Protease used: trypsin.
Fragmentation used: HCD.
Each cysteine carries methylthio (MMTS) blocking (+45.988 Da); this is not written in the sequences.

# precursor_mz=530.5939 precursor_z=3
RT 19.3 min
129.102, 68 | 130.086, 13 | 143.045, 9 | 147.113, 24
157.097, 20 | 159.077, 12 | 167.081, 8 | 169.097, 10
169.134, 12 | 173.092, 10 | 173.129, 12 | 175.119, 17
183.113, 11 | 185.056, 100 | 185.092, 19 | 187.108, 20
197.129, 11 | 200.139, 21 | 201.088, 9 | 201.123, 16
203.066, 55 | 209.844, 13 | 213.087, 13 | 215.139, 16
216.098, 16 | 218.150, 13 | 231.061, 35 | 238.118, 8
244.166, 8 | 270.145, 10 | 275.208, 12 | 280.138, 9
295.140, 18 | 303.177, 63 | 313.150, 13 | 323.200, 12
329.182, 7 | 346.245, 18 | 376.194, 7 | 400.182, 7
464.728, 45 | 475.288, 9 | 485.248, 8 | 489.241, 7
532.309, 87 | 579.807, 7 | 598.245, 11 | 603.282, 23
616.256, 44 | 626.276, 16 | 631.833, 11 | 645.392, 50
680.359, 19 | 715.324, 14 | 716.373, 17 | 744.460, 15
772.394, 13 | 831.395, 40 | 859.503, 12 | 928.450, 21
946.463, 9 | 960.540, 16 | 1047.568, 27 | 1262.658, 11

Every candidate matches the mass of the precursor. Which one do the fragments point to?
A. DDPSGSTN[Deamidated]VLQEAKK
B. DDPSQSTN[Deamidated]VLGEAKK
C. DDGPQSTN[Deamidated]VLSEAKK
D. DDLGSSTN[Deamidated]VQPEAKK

Select B (DDPSQSTN[Deamidated]VLGEAKK). b and y ions matched to peaks: 8 for A, 14 for B, 6 for C and 6 for D.

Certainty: 98%
Matched peaks: y1 +K (147.113); y2 +K (275.208); y3 +A (346.245); y4 +E (475.288); y5 +G (532.309); y6 +L (645.392); y6^2 (323.200); y7 +V (744.460); y9 +TN[Deamidated] (960.540); y10 +S (1047.568); y12 +SQ (1262.658); y12^2 (631.833); y13^2 +P (680.359); b2 +DD (231.061); y1-H2O (129.102); y1-NH3 (130.086); y11-NH3^2 (579.807); a2 (203.066); int(PSQ-H2O) (295.140); int(PSQ) (313.150); int(EAK) (329.182); int(PSQS) (400.182); int(PSQSTN[Deamidated]) (616.256)